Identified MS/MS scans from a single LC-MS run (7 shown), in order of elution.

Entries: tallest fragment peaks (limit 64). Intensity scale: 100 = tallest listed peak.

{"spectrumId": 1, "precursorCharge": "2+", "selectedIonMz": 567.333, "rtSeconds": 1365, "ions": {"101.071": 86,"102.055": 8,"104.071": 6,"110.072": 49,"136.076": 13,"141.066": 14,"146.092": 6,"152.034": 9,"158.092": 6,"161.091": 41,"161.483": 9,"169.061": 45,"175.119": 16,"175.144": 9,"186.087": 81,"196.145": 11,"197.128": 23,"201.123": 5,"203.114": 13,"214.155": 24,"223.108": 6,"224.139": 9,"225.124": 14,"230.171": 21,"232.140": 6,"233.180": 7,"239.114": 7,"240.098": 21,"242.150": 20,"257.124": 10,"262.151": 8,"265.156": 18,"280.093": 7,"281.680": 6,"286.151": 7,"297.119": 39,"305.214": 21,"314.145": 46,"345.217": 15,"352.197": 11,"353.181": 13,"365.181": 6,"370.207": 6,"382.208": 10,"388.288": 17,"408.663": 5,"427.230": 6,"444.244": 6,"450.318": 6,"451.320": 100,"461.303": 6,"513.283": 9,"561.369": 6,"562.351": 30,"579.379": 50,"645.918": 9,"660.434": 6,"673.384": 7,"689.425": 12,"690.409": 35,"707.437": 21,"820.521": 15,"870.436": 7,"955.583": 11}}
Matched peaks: 451.320 [y1 +K(+304.21)]; 579.379 [y2 +Q]; 707.437 [y3 +Q]; 820.521 [y4 +L]; 186.087 [b2 +GQ]; 314.145 [b3 +Q]; 427.230 [b4 +L]; 561.369 [y2-H2O]; 562.351 [y2-NH3]; 689.425 [y3-H2O]; 690.409 [y3-NH3]; 169.061 [b2-NH3]; 297.119 [b3-NH3]; 158.092 [a2]; 286.151 [a3]; 214.155 [QL-CO internal]; 242.150 [QL internal]; 257.124 [QQ internal]; 370.207 [QQL internal]; 101.071 [imm Q]; 305.214 [cleaved tag]
Proposed sequence: GQQLQQK(+304.21)
Match confidence: 0.98
Alternatives: none found
PTMs: a TMTpro tag on K7
Calculated monoisotopic mass: 1132.6525 Da

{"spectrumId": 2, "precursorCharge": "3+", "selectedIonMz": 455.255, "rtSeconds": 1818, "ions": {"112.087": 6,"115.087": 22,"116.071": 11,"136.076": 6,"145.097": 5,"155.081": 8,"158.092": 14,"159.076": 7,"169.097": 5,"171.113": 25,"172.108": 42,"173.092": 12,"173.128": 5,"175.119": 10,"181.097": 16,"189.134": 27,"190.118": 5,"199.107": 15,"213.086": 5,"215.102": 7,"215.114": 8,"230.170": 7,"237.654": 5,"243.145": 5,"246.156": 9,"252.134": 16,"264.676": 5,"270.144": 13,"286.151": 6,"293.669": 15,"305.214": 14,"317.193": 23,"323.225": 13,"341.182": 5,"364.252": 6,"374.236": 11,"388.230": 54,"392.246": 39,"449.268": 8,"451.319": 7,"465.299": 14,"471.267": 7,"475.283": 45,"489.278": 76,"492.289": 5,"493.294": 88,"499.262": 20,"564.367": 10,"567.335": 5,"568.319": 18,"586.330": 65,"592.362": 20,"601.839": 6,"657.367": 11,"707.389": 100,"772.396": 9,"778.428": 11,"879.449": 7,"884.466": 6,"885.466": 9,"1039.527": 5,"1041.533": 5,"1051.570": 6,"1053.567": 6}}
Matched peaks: 189.134 [y1 +R(+14.02)]; 246.156 [y2 +G]; 317.193 [y3 +A]; 388.230 [y4 +A]; 489.278 [y5 +T]; 586.330 [y6 +P]; 293.669 [y6 2+]; 657.367 [y7 +A]; 772.396 [y8 +D]; 392.246 [b1 +(+304.21)-S]; 493.294 [b2 +T]; 592.362 [b3 +V]; 707.389 [b4 +D]; 778.428 [b5 +A]; 172.108 [y1-NH3]; 471.267 [y5-H2O]; 568.319 [y6-H2O]; 475.283 [b2-H2O]; 364.252 [a1]; 465.299 [a2]; 564.367 [a3]; 145.097 [TA-CO internal]; 155.081 [TA-H2O internal]; 169.097 [AP internal]; 171.113 [PT-CO internal]; 173.092 [TA internal]; 181.097 [PT-H2O internal]; 199.107 [PT internal]; 215.102 [VD internal]; 252.134 [APT-H2O internal]; 270.144 [APT internal]; 341.182 [APTA internal]; 305.214 [cleaved tag]
Proposed sequence: (+304.21)-STVDAPTAAGR(+14.02)
Match confidence: 0.85
Alternatives: none found
PTMs: a TMTpro tag on the N-terminus and methylation on R11
Calculated monoisotopic mass: 1362.7428 Da

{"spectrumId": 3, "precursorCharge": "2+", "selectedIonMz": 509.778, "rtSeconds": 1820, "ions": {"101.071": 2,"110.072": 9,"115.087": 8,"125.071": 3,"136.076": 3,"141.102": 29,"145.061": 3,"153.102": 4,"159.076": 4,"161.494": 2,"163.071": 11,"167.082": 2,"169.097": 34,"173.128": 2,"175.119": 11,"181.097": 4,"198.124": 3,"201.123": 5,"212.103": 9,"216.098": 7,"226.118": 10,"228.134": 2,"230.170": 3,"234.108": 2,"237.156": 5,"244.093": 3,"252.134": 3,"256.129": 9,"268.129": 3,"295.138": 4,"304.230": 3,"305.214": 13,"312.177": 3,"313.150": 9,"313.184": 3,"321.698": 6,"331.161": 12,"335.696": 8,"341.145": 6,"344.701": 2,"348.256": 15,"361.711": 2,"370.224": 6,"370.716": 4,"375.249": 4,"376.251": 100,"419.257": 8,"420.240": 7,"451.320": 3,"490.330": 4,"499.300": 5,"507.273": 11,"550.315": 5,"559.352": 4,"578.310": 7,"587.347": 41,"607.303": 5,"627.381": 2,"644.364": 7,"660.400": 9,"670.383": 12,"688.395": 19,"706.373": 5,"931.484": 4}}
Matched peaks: 163.071 [y2 +SG]; 234.108 [y3 +A]; 331.161 [y4 +P]; 376.251 [b1 +(+304.21)-A]; 587.347 [b3 +PN]; 688.395 [b4 +T]; 145.061 [y2-H2O]; 216.098 [y3-H2O]; 313.150 [y4-H2O]; 670.383 [b4-H2O]; 348.256 [a1]; 559.352 [a3]; 660.400 [a4]; 141.102 [PA-CO internal]; 159.076 [AS internal]; 169.097 [PA internal]; 212.103 [PN internal]; 256.129 [PAS internal]; 305.214 [cleaved tag]
Proposed sequence: (+304.21)-APNTPASG
Match confidence: 0.98
Alternatives: none found
PTMs: a TMTpro tag on the N-terminus
Calculated monoisotopic mass: 1017.5416 Da

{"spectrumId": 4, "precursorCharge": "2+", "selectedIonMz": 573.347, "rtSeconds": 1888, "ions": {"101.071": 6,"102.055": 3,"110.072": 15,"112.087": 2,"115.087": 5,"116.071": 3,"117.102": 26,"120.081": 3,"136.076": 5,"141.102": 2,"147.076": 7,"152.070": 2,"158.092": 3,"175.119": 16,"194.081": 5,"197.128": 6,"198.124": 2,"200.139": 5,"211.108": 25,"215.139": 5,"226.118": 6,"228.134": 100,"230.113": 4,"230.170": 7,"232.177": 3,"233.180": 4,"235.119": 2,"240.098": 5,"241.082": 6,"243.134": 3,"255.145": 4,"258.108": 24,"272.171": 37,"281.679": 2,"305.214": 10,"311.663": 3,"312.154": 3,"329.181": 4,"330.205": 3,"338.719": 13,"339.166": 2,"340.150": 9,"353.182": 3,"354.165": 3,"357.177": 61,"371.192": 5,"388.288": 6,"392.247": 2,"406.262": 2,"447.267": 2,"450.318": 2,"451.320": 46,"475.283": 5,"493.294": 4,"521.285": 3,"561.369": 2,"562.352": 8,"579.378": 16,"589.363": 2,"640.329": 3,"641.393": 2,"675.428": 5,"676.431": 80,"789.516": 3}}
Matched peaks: 451.320 [y1 +K(+304.21)]; 579.378 [y2 +Q]; 676.431 [y3 +P]; 789.516 [y4 +I]; 228.134 [b2 +VQ]; 357.177 [b3 +E]; 561.369 [y2-H2O]; 562.352 [y2-NH3]; 211.108 [b2-NH3]; 339.166 [b3-H2O]; 340.150 [b3-NH3]; 200.139 [a2]; 329.181 [a3]; 198.124 [PQ-CO internal]; 215.139 [EI-CO internal]; 226.118 [PQ internal]; 230.113 [QE-CO internal]; 240.098 [QE-H2O internal]; 243.134 [EI internal]; 258.108 [QE internal]; 353.182 [QEI-H2O internal]; 371.192 [QEI internal]; 101.071 [imm Q]; 102.055 [imm E]; 305.214 [cleaved tag]
Proposed sequence: VQEIPQK(+304.21)
Match confidence: 0.98
Alternatives: none found
PTMs: a TMTpro tag on K7
Calculated monoisotopic mass: 1144.6777 Da

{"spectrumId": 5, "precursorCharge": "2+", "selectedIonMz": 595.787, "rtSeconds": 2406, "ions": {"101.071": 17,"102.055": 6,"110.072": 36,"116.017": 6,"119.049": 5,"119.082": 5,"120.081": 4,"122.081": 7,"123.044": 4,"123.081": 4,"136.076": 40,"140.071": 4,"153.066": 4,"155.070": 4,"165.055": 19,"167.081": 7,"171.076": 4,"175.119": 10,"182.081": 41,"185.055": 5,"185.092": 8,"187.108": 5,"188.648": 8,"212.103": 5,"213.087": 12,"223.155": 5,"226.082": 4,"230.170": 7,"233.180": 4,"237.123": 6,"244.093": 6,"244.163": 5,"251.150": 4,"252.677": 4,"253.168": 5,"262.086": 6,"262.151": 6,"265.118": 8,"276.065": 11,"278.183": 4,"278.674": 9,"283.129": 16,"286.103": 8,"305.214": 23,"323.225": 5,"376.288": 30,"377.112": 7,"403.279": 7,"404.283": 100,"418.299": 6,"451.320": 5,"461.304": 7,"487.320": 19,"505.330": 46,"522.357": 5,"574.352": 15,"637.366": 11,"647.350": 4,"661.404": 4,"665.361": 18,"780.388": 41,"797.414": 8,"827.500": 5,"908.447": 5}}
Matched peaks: 182.081 [y1 +Y]; 283.129 [y2 +T]; 404.283 [b1 +(+304.21)-V]; 505.330 [b2 +T]; 665.361 [b3 +C(+57.02)]; 780.388 [b4 +D]; 908.447 [b5 +Q]; 265.118 [y2-H2O]; 487.320 [b2-H2O]; 647.350 [b3-H2O]; 376.288 [a1]; 637.366 [a3]; 244.093 [DQ internal]; 262.086 [TC(+57.02) internal]; 276.065 [C(+57.02)D internal]; 377.112 [TC(+57.02)D internal]; 101.071 [imm Q]; 136.076 [imm Y]; 305.214 [cleaved tag]
Proposed sequence: (+304.21)-VTC(+57.02)DQTY
Match confidence: 0.99
Alternatives: none found
PTMs: a TMTpro tag on the N-terminus and carbamidomethylation on C3
Calculated monoisotopic mass: 1189.5610 Da

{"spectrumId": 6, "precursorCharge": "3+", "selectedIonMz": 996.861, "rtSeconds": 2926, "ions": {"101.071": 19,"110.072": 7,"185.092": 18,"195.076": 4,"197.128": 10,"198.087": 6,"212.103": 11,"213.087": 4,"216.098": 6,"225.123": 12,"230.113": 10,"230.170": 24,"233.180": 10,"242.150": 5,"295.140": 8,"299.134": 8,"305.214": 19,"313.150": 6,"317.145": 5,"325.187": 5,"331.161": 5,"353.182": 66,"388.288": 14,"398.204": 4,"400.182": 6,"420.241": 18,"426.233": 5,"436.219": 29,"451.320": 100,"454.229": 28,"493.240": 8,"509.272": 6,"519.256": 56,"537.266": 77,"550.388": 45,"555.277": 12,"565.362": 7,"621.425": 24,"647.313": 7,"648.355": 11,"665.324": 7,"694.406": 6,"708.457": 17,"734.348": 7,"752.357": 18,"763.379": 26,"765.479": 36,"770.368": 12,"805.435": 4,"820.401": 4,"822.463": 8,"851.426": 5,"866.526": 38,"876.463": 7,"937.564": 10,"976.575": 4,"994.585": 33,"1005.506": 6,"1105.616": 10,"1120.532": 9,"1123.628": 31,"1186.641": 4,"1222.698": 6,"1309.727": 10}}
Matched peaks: 451.320 [y1 +K(+304.21)]; 565.362 [y2 +N]; 694.406 [y3 +E]; 822.463 [y4 +Q]; 420.241 [b1 +(+304.21)-D]; 648.355 [b3 +LD]; 763.379 [b4 +D]; 876.463 [b5 +I]; 1005.506 [b6 +E]; 1120.532 [b7 +D]; 805.435 [y4-NH3]; 101.071 [imm Q]; 305.214 [cleaved tag]
Proposed sequence: (+304.21)-DLDDIEDENEQLK(+304.21)QENK(+304.21) picked at isotope +1
Match confidence: 0.99
Alternatives: none found
PTMs: a TMTpro tag on the N-terminus, a TMTpro tag on K13 and a TMTpro tag on K17
Calculated monoisotopic mass: 2986.5553 Da

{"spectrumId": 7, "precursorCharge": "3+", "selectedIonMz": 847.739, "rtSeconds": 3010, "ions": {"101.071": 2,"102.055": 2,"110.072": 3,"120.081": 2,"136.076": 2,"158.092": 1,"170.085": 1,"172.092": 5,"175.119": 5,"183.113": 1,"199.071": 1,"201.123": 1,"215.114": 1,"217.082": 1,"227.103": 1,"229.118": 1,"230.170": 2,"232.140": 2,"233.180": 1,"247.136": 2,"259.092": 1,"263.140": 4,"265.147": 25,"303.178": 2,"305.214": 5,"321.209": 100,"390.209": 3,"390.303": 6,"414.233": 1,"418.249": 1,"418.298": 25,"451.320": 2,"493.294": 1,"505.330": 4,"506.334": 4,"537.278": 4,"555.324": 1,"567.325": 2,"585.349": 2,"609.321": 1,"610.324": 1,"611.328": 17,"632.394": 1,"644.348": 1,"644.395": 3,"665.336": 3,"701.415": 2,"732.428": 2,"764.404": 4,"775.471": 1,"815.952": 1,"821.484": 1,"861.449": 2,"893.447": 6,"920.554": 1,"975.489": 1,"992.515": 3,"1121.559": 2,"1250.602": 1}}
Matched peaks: 175.119 [y1 +R]; 232.140 [y2 +G]; 303.178 [y3 +A]; 390.209 [y4 +S]; 537.278 [y5 +F]; 665.336 [y6 +Q]; 764.404 [y7 +V]; 893.447 [y8 +E]; 992.515 [y9 +V]; 1121.559 [y10 +E]; 1250.602 [y11 +E]; 418.298 [b1 +(+304.21)-L]; 644.395 [b3 +PE]; 701.415 [b4 +G]; 861.449 [b5 +C(+57.02)]; 975.489 [b7 +GG]; 158.092 [y1-NH3]; 215.114 [y2-NH3]; 390.303 [a1]; 101.071 [imm Q]; 102.055 [imm E]; 120.081 [imm F]; 305.214 [cleaved tag]
Proposed sequence: (+304.21)-LPEGC(+57.02)GGGGGGSEEVEVQFSAGR picked at isotope +1
Match confidence: 0.99
Alternatives: none found
PTMs: a TMTpro tag on the N-terminus and carbamidomethylation on C5
Calculated monoisotopic mass: 2539.1934 Da

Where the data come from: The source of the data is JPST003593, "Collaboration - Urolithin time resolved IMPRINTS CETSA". Derived from Homo sapiens. The sample: strain: HEK293; material: cells; fraction: 2. Peptides were generated by digestion with trypsin. Tandem mass spectra were obtained on Q Exactive by means of HCD fragmentation.